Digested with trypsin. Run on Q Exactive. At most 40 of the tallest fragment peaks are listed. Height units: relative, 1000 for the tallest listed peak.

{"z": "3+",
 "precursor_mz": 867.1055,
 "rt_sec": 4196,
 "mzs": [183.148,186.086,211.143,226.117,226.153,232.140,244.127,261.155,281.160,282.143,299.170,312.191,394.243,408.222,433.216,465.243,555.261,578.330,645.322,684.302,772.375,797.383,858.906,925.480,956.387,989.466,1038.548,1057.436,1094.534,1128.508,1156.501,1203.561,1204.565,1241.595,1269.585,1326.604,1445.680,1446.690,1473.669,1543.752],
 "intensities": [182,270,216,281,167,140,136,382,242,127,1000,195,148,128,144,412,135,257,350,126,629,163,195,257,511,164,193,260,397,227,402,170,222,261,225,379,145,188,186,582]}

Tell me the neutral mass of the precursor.
The value is 2598.295 Da, the product of (m/z − 1.00728) and 3.

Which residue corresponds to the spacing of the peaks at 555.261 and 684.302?
Taking the difference yields 129.041, in agreement with glutamate (E), residue mass 129.043.

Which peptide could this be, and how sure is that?
QGILPLTFADPKDYDKIEQHDR [firm, 99%]

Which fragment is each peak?
555.261 [y4], 684.302 [y5], 797.383 [y6], 925.480 [y7], 1203.561 [y9], 1446.690 [y11], 1543.752 [y12], 772.375 [y12 2+], 989.466 [y16 2+], 1094.534 [y18 2+], 186.086 [b2], 299.170 [b3], 281.160 [b3-H2O], 282.143 [b3-NH3], 394.243 [b4-H2O], 1038.548 [b10-H2O], 183.148 [LP-CO internal], 211.143 [LP internal], 226.153 [PK internal], 244.127 [KD internal], 312.191 [PLT internal], 645.322 [PLTFAD internal], 1204.565 [y9 M+1]
Apparently also in the isolation window: RFEMYNDTVLGFNK, 2+, precursor 867.42. Ions: 261.155 [y2], 408.222 [y3], 433.216 [b3], 465.243 [y4], 578.330 [y5], 956.387 [b7], 1057.436 [b8], 1156.501 [b9], 1269.585 [b10], 1326.604 [b11], 1473.669 [b12]